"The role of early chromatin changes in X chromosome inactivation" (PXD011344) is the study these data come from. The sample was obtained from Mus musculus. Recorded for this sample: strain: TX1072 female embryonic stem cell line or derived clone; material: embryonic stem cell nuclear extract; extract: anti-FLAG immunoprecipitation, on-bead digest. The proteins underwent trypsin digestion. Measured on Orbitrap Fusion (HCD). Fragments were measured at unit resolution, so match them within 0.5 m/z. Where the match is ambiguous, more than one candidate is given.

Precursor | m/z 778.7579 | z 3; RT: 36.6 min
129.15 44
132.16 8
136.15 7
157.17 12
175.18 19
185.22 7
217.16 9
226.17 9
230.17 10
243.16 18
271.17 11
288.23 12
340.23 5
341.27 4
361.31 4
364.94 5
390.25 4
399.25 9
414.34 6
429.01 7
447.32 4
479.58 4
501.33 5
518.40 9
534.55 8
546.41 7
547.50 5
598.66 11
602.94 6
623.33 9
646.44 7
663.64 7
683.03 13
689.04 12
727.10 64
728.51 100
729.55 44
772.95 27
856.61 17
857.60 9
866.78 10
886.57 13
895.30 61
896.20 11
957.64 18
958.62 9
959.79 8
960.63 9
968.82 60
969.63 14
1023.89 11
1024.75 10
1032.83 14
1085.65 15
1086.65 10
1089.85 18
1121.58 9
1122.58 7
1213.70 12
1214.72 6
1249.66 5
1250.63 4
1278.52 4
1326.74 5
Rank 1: GVNQFGNKYIQQTKPLTLER
Probability correct: 0.99
Mods: none
Molecular formula: C104H168N30O31
Calculated monoisotopic mass: 2333.2492 Da
Matched intensity: 75%
Bond coverage: 13 of 19
Neutral mass: 2333.252 Da
Annotation:
129.15 44 a(2)
132.16 8 unassigned
136.15 7 Y immonium
157.17 12 b(2)
175.18 19 y(1)
185.22 7 unassigned
217.16 9 unassigned
226.17 9 unassigned
230.17 10 unassigned
243.16 18 a(3)
271.17 11 b(3)
288.23 12 unassigned
340.23 5 unassigned
341.27 4 unassigned
361.31 4 unassigned
364.94 5 y(6)++
390.25 4 unassigned
399.25 9 b(4)
414.34 6 unassigned
429.01 7 y(7)++
447.32 4 unassigned
479.58 4 y(8)++
501.33 5 y(4)-NH3
518.40 9 y(4)
534.55 8 unassigned
546.41 7 b(5)
547.50 5 unassigned
598.66 11 unassigned
602.94 6 unassigned
623.33 9 unassigned
646.44 7 unassigned
663.64 7 unassigned
683.03 13 unassigned
689.04 12 y(17)+++
727.10 64 y(18)+++
728.51 100 y(6)
729.55 44 y(6) M+1
772.95 27 p-H2O+++
856.61 17 y(7)
857.60 9 y(7) M+1
866.78 10 y(14)++
886.57 13 unassigned
895.30 61 y(15)++
896.20 11 unassigned
957.64 18 y(8)
958.62 9 y(8) M+1
959.79 8 unassigned
960.63 9 unassigned
968.82 60 y(16)++
969.63 14 unassigned
1023.89 11 unassigned
1024.75 10 unassigned
1032.83 14 y(17)++
1085.65 15 y(9)
1086.65 10 y(9) M+1
1089.85 18 y(18)++
1121.58 9 b(10)
1122.58 7 b(10) M+1
1213.70 12 y(10)
1214.72 6 y(10) M+1
1249.66 5 b(11)
1250.63 4 b(11) M+1
1278.52 4 unassigned
1326.74 5 y(11)